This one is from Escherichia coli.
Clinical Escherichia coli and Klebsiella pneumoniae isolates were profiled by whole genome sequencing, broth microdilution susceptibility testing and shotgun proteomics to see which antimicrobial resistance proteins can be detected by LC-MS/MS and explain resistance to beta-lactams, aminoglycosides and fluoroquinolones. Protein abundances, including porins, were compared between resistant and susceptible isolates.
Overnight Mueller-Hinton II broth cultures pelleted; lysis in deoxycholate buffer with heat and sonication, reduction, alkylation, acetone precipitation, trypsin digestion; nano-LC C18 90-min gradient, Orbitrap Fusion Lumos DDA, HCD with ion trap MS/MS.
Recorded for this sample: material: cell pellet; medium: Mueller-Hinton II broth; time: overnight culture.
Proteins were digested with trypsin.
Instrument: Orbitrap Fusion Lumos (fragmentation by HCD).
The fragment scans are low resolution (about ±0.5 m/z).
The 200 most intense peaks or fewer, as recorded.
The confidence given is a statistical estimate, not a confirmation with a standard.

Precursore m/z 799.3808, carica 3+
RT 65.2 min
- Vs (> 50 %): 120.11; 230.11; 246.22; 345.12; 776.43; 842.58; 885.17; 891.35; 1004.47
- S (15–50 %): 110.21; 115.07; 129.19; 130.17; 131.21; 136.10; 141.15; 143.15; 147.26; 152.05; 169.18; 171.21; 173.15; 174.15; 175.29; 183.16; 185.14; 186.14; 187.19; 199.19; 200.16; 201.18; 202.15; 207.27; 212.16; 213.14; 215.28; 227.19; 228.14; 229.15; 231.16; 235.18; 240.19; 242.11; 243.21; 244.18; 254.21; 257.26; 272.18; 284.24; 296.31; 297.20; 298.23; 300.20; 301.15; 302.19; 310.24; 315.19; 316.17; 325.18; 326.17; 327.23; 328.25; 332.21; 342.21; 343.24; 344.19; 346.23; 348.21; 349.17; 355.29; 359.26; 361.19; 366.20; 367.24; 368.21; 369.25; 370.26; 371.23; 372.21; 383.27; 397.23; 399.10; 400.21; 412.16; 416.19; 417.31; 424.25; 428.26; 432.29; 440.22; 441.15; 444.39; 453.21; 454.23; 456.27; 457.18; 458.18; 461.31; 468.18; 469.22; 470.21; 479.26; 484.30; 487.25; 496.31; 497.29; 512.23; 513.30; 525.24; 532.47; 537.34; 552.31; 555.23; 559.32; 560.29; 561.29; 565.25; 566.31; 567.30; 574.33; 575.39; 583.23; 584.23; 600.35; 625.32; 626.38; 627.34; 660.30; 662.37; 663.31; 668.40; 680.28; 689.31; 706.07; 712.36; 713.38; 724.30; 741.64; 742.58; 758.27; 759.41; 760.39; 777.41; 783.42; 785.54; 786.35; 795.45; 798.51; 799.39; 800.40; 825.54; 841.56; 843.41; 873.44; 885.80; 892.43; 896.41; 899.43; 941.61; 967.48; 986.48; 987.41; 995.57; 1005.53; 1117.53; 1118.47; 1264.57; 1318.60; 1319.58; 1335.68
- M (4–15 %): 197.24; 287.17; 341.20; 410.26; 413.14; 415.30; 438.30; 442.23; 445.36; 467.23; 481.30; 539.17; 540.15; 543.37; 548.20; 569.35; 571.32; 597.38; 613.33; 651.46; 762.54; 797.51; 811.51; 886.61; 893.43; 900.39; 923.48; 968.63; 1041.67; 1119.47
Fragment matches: [(115.07, "a2"), (120.11, "immonium F"), (143.15, "b2"), (175.29, "y1"), (229.15, "a3 or y2-NH3"), (246.22, "y2"), (257.26, "b3"), (372.21, "b4"), (432.29, "y4"), (487.25, "b5"), (559.32, "y10^2"), (560.29, "y5"), (561.29, "y5 13C"), (600.35, "b6"), (668.40, "y11^2"), (689.31, "y6"), (776.43, "y7"), (777.41, "y7 13C"), (785.54, "y13^2"), (842.58, "y14^2"), (891.35, "y8"), (892.43, "y8 13C"), (899.43, "y15^2"), (1004.47, "y9"), (1005.53, "y9 13C"), (1117.53, "y10"), (1118.47, "y10 13C"), (1335.68, "y11")]
Sequences that fit:
1. AANDDLLNSFW[Dioxidation]LLDSEKGEAR | 0.90
Mods: dioxidation on W11
Chemical formula: C103H158N28O38
Monoisotopic mass: 2395.1292 Da
Mass error: -3.6 ppm
Bond coverage: 17 of 20
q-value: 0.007
Protein: Autonomous glycyl radical cofactor (grcA, P68067)
Observed mass: 2395.121 Da
Order not fixed by the main ion series: S9-F10, G18-E19